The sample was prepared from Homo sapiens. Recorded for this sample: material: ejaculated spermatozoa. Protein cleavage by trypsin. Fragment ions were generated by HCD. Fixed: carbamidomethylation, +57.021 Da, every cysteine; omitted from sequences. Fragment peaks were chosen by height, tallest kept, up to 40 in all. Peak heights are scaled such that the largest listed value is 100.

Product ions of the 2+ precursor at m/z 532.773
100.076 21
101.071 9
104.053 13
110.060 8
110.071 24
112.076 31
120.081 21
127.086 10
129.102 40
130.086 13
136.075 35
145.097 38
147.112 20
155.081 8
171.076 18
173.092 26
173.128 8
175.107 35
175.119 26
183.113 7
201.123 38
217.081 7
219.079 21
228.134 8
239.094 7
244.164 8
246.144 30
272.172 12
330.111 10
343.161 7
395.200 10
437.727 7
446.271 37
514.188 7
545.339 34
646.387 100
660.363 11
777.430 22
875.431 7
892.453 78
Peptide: ATN(+0.98)MTVSAIR (prob. 99%)
Elemental formula: C43H77N13O16S; Theoretical neutral mass: 1063.5332 Da; Intensity explained: 53%; Bond coverage: 6 of 9; Source protein: Carnitine O-palmitoyltransferase 2, mitochondrial (CPT2, P23786); Position in protein: 152-161; Protein's organism: Homo sapiens; Neutral mass: 1063.531 Da
Marked peaks: 104.05 -> imm. M, 145.10 -> a2, 155.08 -> b2-H2O, 173.09 -> b2, 173.13 -> int(TV-CO), 175.12 -> y1, 183.11 -> int(TV-H2O), 201.12 -> int(TV), 217.08 -> int(TN(+0.98)), 437.73 -> y8-H2O++, 446.27 -> y4, 545.34 -> y5, 646.39 -> y6, 777.43 -> y7, 875.43 -> y8-NH3, 892.45 -> y8